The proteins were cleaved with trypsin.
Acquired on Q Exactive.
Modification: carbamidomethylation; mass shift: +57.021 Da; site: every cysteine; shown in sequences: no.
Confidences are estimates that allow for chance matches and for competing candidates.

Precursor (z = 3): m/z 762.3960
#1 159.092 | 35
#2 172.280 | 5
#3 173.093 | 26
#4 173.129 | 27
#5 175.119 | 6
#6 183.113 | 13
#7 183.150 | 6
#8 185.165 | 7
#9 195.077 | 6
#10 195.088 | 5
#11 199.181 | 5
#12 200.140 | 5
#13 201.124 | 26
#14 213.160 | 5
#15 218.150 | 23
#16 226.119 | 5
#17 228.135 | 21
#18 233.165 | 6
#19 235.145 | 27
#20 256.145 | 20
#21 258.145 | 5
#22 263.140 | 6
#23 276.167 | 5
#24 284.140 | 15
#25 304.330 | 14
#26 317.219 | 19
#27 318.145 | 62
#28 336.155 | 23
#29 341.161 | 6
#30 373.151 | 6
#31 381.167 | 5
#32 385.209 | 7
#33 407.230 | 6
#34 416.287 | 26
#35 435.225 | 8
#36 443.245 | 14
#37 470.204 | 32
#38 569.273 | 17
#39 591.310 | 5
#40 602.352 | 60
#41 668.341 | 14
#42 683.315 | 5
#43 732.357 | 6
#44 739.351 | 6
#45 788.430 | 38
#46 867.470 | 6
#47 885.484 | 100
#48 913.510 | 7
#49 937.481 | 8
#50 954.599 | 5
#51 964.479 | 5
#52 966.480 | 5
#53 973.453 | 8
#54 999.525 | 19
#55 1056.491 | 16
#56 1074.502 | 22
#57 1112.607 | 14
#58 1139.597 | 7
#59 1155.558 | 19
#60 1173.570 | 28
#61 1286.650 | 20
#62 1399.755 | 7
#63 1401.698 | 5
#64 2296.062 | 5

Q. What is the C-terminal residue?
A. K, that is, lysine.

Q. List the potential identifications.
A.
  ATYVAWGHSTVINPWGEVVAK - 0.99

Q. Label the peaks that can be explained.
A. 218.150 = y2, 317.219 = y3, 416.287 = y4, 602.352 = y6, 788.430 = y7, 885.484 = y8, 443.245 = y8^2+, 999.525 = y9, 1112.607 = y10, 1399.755 = y13, 173.093 = b2, 336.155 = b3, 435.225 = b4, 973.453 = b9, 1074.502 = b10, 1173.570 = b11, 1286.650 = b12, 200.140 = y2-18, 201.124 = y2-17, 867.470 = y8-18, 318.145 = b3-18, 1056.491 = b10-18, 1155.558 = b11-18, 407.230 = a4, 185.165 = internal VI-28, 195.088 = internal GH, 213.160 = internal VI, 228.135 = internal IN, 235.145 = internal YV-28, 256.145 = internal PW-28, 263.140 = internal YV, 284.140 = internal PW, 341.161 = internal PWG, 373.151 = internal WGE, 381.167 = internal WGH, 385.209 = internal GEVV, 470.204 = internal PWGE, 569.273 = internal PWGEV, 668.341 = internal PWGEVV, 159.092 = Imm-W

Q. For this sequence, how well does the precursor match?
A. The calculated value is m/z 762.3953, and the resulting error is +0.9 ppm.